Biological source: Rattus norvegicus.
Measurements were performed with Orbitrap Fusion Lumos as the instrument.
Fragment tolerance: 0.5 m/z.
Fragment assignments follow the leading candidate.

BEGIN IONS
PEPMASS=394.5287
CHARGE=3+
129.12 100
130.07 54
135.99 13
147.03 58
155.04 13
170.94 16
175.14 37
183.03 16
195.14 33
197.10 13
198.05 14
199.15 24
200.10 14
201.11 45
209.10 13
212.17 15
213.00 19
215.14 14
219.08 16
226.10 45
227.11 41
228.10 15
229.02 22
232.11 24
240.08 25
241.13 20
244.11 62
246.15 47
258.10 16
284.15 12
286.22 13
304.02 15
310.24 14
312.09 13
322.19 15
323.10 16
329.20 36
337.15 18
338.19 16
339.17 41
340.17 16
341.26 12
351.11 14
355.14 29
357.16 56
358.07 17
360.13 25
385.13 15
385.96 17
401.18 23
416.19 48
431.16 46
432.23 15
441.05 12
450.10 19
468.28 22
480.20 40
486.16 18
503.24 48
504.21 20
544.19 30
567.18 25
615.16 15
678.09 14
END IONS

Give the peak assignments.
y1 = 147.03 | b2-H2O = 226.10 | b2 = 244.11 | y2 = 246.15 | y5++ = 284.15 | a3 = 329.20 | b3-H2O = 339.17 | b3 = 357.16 | b3 isotope = 358.07 | y4 = 480.20 | b4 = 486.16 | y5 = 567.18 | b5 = 615.16

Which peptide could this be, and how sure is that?
KDIEESSM[Oxidation]VK
Probability correct: 0.99

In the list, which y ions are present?
y1, y2, y4 and y5.

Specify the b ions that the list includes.
b2, b3, b4 and b5.

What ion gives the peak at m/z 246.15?
The annotation at m/z 246.15 is y2, which stands for the last 2 residues (VK), charge 1+.